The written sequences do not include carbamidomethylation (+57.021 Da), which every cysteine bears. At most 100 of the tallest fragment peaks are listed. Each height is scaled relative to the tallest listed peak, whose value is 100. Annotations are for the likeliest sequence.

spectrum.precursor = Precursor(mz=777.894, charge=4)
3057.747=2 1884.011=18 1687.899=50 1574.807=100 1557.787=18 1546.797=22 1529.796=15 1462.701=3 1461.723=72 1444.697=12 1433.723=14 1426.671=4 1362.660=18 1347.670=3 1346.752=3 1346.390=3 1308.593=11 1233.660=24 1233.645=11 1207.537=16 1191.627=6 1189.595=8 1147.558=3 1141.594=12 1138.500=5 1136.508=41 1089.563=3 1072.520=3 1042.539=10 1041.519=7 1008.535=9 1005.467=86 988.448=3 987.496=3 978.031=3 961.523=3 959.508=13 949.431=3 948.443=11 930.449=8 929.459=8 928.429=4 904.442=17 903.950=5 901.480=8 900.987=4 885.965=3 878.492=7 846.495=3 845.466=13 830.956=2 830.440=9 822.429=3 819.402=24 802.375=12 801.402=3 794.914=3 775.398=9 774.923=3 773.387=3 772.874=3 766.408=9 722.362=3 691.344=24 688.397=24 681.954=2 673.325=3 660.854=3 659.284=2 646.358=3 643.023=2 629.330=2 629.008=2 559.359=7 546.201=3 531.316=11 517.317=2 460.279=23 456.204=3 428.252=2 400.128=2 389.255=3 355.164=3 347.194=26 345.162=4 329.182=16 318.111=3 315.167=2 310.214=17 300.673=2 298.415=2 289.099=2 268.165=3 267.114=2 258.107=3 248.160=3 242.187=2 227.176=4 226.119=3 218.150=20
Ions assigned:
218.15	y2
227.18	int(II)
242.19	b2
258.11	int(QE)
289.10	int(QC)
315.17	b5-NH3²⁺
318.11	int(MGE)
329.18	y3-H2O
345.16	int(CAI)
347.19	y3
389.26	b3
428.25	int(TNVI)
460.28	y4
517.32	b4
531.32	y5
629.33	b5-NH3
646.36	b5
673.33	y6-H2O
691.34	y6
722.36	b12-H2O²⁺
773.39	precursor-H2O⁴⁺
775.40	b6
801.40	y7-H2O
802.38	y7-NH3
819.40	y7
900.99	b15²⁺
901.48	b15²⁺+i
904.44	b7
930.45	y8-H2O
948.44	y8
978.03	b17-H2O²⁺
988.45	y9-NH3
1005.47	y9
1136.51	y10
1147.56	b9
1207.54	y11
1308.59	y12
1362.66	b11
1433.72	a12
1444.70	b12-NH3
1461.72	b12
1557.79	b13-NH3
1574.81	b13
1687.90	b14
1884.01	b16-H2O
Putative peptide: KLFQEEEKDTNVIILTAMGEQCAIEAK
Chance of being right: 0.99
Formula: C134H222N34O46S2; Bond coverage: 22 of 26; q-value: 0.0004; From protein: Eukaryotic translation initiation factor 5A (BJF96_g2494, A0A2J8CAU8); Residues: 130-156; Neutral mass: 3107.547 Da; Order not fixed by the main ion series: K1-L2, K8-D9, T10-N11, A26-K27

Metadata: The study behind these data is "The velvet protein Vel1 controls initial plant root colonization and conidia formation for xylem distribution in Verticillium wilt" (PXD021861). The sample derives from Verticillium dahliae JR2. Conditions of this sample: strain: JR2; material: mycelium; medium: potato dextrose medium; time: 72 h growth; extract: GFP-Trap affinity pull-down. The proteins were cleaved with trypsin. For these measurements the instrument was Q Exactive HF. Charge deconvolution was applied to those fragments whose charge was readable.